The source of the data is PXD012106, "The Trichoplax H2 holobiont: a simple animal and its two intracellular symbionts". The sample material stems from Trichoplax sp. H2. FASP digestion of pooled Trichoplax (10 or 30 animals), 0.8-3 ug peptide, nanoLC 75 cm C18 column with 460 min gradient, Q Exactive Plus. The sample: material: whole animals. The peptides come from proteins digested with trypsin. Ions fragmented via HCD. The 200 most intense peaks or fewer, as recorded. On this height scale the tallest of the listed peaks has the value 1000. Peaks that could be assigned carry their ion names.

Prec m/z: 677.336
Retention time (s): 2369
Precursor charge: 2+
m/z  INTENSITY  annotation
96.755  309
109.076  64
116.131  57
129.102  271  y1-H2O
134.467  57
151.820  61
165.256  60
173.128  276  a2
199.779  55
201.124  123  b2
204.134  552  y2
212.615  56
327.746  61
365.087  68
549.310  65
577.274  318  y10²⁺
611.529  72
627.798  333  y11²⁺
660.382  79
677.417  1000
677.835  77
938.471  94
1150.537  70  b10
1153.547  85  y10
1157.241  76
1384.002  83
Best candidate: VTSQTFKNEDGK - 90%
Modifications: none; Intensity explained: 46%; Bonds covered: 3 of 11; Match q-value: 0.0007; Protein: Uncharacterized protein (TRIADDRAFT_59044, B3S4D3); Stretches of unproven order: S3-D10, G11-K12